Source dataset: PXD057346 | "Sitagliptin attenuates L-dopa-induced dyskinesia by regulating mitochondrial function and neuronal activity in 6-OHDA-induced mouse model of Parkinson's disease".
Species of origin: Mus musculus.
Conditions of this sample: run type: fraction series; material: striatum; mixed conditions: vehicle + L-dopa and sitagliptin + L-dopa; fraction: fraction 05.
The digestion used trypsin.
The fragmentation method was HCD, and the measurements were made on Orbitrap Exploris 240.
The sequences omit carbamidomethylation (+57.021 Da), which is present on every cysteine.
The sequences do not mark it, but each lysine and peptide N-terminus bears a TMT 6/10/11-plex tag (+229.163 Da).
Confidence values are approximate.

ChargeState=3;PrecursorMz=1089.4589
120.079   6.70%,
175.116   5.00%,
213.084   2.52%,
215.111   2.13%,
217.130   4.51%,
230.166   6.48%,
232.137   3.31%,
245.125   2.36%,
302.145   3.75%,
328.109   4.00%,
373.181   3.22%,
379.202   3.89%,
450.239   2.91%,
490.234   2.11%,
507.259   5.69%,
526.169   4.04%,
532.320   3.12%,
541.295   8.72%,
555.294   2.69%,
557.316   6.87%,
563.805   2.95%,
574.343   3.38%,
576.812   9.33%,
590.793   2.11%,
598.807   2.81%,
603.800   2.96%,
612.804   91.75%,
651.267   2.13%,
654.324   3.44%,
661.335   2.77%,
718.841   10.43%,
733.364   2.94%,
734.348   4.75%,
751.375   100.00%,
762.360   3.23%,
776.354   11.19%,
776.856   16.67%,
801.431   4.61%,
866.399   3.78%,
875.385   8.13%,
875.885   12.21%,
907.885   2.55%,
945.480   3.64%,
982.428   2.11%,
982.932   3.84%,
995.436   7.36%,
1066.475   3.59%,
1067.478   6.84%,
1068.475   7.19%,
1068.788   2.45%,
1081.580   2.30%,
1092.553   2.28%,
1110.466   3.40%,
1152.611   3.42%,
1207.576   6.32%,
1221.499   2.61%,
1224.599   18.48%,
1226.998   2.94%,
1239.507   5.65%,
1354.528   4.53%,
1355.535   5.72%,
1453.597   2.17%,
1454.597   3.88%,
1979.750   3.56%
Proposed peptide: STRPFSGFDPDDM[Oxidation]DVDEDEDPFGAFGR
Estimated probability: 0.99
Formula: C138[13C]4H201N34[15N]O52S
Theoretical neutral mass: 3265.3985 Da
Explained intensity: 79%
Cleavages seen: 19 of 26
Species: Mus musculus
Residues the ladder does not order: S1-R3, P4-F8, M13-D14
Identified fragments: 120.079 (Imm-F), 175.116 (y(1)), 213.084 (internal DP), 215.111 (y(2)-17), 217.130 (internal PF-28), 230.166 (whole tag), 232.137 (y(2)), 245.125 (internal PF), 302.145 (internal PFG), 328.109 (internal DPD), 373.181 (internal PFGA), 379.202 (y(3)), 450.239 (y(4)), 490.234 (y(5)-17), 507.259 (y(5)), 555.294 (b(8)^2+), 557.316 (b(3)-17), 574.343 (b(3)), 603.800 (b(9)-18^2+), 612.804 (b(9)^2+), 651.267 (internal PFSGFD), 654.324 (y(6)), 661.335 (b(10)^2+), 718.841 (b(11)^2+), 734.348 (y(7)-17), 751.375 (y(7)), 776.354 (b(12)^2+), 776.856 (b(12)^2+ isotope), 801.431 (b(5)-17), 866.399 (y(8)), 945.480 (b(7)-17), 995.436 (y(9)), 1092.553 (b(8)-17), 1110.466 (y(10)), 1207.576 (b(9)-17), 1221.499 (y(11)-18), 1224.599 (b(9)), 1239.507 (y(11)), 1354.528 (y(12)), 1355.535 (y(12) isotope), 1453.597 (y(13))